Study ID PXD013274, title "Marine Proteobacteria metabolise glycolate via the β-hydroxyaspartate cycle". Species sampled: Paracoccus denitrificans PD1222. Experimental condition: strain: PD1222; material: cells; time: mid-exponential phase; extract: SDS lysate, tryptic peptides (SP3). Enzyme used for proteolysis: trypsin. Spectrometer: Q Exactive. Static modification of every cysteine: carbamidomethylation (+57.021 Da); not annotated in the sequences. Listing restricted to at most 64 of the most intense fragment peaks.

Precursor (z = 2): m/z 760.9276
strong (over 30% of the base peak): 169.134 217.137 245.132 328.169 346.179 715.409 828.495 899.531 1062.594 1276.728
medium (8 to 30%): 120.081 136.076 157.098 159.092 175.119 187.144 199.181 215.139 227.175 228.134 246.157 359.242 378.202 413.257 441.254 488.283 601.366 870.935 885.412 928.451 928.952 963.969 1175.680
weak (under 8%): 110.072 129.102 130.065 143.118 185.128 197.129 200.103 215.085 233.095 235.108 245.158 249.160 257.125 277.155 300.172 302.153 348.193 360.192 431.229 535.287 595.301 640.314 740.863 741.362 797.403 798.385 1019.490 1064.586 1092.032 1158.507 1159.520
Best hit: LMTLYALNLELAR
Estimated confidence: secure
Chemical formula: C69H117N17O19S; Calculated monoisotopic mass: 1519.8432 Da; Bonds covered: 11 of 12; Neutral mass: 1519.841 Da
Marked peaks: 136.08 imm Y, 175.12 y1, 185.13 internal AL, 187.14 internal TL-CO, 197.13 internal TL-H2O, 215.09 internal MT-H2O, 215.14 internal TL, 217.14 a2, 228.13 internal LN, 233.10 internal MT, 235.11 internal YA, 245.13 b2, 246.16 y2, 249.16 internal LY-CO, 277.16 internal LY, 328.17 b3-H2O, 346.18 b3, 348.19 internal LYA, 359.24 y3, 360.19 internal TLY-H2O, 378.20 internal TLY, 441.25 b4-H2O, 488.28 y4, 601.37 y5, 715.41 y6, 828.50 y7, 899.53 y8, 1062.59 y9, 1175.68 y10, 1276.73 y11